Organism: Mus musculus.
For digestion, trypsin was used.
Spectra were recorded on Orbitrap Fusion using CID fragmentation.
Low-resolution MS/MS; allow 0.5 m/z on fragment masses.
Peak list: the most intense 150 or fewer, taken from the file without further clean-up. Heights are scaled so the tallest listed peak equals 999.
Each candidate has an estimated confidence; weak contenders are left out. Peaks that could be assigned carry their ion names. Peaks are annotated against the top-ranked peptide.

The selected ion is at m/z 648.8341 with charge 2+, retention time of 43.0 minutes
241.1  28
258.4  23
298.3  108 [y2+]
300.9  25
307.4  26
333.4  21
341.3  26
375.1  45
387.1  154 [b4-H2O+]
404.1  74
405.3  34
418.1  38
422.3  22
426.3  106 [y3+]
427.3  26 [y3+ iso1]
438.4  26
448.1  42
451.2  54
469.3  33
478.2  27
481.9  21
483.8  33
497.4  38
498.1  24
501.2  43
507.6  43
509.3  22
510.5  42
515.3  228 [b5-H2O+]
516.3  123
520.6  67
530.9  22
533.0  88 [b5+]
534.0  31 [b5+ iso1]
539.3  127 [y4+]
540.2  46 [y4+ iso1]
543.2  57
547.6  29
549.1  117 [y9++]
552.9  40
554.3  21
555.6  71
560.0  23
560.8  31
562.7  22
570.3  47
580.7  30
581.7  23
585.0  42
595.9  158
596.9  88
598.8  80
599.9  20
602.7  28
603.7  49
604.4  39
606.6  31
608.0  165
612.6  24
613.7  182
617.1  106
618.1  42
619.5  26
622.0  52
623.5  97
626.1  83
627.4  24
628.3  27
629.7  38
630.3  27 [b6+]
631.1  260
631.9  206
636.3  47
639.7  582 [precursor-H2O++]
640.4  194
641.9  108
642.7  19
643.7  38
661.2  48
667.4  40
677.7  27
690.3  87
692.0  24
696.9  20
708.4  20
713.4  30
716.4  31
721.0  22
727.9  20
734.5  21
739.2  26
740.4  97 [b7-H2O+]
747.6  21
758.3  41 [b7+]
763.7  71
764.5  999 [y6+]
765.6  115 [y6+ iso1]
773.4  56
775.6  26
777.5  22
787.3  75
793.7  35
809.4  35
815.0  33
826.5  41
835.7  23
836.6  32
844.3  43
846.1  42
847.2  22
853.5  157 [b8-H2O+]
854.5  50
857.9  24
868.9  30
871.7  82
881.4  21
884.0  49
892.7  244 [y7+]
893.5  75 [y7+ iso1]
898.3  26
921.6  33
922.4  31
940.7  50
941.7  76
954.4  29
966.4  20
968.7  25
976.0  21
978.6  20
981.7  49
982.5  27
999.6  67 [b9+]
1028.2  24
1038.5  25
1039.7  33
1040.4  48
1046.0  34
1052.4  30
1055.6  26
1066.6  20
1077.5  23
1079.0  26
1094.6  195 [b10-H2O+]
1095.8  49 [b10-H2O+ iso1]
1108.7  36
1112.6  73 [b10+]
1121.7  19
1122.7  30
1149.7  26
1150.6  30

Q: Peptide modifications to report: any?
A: Affirmative: oxidation on M4 and a heavy SILAC label on R11.

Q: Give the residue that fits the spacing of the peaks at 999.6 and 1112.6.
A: The gap amounts to 113.0; the matching residue is leucine or isoleucine (L/I) at residue mass 113.1.

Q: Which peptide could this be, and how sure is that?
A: EAGM(+15.99)QPQLQIR(+10.01) - very high

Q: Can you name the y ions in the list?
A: y2, y3, y4, y6, y7 and y9.